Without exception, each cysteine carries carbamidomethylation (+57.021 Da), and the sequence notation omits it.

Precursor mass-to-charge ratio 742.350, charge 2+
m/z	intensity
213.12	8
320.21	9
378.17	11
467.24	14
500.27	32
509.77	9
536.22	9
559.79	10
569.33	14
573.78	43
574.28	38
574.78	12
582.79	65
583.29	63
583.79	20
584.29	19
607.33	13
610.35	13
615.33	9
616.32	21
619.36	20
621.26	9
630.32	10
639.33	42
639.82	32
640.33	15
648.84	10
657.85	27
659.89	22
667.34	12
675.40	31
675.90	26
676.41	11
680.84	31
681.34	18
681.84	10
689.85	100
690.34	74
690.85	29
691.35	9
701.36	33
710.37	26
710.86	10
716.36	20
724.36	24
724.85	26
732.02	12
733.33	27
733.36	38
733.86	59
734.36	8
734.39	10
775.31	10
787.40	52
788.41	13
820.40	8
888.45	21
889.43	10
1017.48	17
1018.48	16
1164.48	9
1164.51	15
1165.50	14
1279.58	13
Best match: VRTEETATEM[Oxidation]LTS, probability 99%
Modifications: oxidation on M10 | Monoisotopic mass: 1482.6872 Da | Cleavages seen: 8 of 12 | Protein match: A-kinase anchor protein 12 (AKAP12, Q02952) | Position in protein: 1562-1574 | Organism: Homo sapiens | Observed mass: 1482.685 Da | Specificity: one end was not made by the enzyme
Peak labels: 689.85: b12++, 582.79: b10++, 787.40: b7+, 639.33: b11++, 733.36: precursor-H2O++, 888.45: b8+, 716.36: b6+, 1017.48: b9+, 1164.51: b10+, 467.24: y4+, 788.41: b7+ M+1, 889.43: b8+ M+1, 615.33: b5+, 320.21: y3+

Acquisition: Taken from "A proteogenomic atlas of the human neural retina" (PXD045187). Origin (species): Homo sapiens. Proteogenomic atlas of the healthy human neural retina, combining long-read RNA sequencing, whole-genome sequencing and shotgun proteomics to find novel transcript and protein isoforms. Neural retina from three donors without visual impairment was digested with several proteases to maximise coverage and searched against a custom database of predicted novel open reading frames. Conditions of this sample: material: neural retina; clinical group: healthy (no visual impairment). The digesting enzyme was chymotrypsin. Tandem mass spectra were obtained on timsTOF Pro 2. Fragment m/z values are accurate only to about 0.5.